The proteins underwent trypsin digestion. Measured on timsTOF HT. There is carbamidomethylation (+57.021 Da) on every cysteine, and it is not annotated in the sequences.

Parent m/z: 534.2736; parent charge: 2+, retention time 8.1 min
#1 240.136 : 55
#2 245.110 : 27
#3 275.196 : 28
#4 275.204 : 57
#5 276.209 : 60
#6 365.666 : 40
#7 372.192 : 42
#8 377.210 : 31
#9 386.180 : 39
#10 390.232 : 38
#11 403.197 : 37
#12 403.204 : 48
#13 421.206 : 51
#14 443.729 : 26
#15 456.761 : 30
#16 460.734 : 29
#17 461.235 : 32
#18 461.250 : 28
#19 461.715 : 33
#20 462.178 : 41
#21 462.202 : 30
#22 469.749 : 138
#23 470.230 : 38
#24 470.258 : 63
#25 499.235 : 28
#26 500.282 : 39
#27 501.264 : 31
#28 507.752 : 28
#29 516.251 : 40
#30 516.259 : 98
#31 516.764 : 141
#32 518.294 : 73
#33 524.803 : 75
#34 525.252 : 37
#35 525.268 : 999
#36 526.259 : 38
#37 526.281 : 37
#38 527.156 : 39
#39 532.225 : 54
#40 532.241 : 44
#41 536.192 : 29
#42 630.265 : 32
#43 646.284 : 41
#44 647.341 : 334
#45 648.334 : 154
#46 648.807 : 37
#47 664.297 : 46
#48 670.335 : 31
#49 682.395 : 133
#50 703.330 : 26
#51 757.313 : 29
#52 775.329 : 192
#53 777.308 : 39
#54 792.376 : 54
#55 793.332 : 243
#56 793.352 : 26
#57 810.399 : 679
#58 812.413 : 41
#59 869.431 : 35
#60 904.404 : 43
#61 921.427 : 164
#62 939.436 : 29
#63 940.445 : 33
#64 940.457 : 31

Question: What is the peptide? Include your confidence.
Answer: EKYEQDKK (near certain, 99%)

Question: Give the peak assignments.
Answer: {"b2-H2O": 240.14, "y2": 275.20, "y3": 390.23, "b3-H2O": 403.20, "b3": 421.21, "y7-NH3++": 461.24, "y7++": 469.75, "y4-H2O": 500.28, "y4-NH3": 501.26, "y4": 518.29, "precursor-H2O++": 525.27, "b4-H2O": 532.24, "y5": 647.34, "b6-H2O": 775.33, "y6-H2O": 792.38, "b6": 793.33, "y6": 810.40, "b7-NH3": 904.40, "b7": 921.43}

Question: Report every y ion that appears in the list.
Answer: y2, y3, y4, y5, y6 and y7.

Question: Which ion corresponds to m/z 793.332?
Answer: That peak, m/z 793.332, is b6: the first 6 residues (EKYEQD), charge 1+.